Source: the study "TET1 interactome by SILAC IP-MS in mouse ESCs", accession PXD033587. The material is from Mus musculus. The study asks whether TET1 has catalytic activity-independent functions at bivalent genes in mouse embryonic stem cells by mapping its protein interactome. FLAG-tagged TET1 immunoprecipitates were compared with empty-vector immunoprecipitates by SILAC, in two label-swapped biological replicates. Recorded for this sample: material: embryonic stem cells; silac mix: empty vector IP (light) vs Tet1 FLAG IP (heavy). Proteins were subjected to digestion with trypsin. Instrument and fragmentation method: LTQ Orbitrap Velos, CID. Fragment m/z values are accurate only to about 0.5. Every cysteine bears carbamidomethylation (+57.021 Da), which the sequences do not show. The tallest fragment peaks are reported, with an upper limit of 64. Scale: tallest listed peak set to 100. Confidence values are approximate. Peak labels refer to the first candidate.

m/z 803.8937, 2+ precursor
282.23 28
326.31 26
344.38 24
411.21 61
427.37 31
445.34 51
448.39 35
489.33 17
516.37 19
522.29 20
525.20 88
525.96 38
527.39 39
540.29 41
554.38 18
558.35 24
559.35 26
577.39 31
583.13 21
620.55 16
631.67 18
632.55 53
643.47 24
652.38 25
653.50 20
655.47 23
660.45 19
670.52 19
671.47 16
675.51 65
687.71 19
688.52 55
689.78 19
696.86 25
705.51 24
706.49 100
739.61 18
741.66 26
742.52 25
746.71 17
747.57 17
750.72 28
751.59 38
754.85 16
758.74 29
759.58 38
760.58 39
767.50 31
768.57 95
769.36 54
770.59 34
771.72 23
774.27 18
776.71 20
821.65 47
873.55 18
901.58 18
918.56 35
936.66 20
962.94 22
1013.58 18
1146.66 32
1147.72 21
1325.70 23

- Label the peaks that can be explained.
  282.23 y2, 448.39 y3, 577.39 y4, 706.49 y5, 821.65 y6, 411.21 y6²⁺, 936.66 y7, 525.20 y8²⁺, 583.13 y9²⁺, 632.55 y10²⁺, 696.86 y11²⁺, 747.57 y12²⁺, 344.38 b3, 558.35 b5, 901.58 b8, 1325.70 b11, 559.35 y4-H2O, 326.31 b3-H2O, 540.29 b5-H2O, 643.47 a6, 873.55 a8

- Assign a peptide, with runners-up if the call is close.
  LTEVDIDDEER[Label:13C(6)15N(4)]PR[Label:13C(6)15N(4)]
Chance of being right: 0.99
Next best: none

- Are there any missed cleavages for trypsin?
  Zero.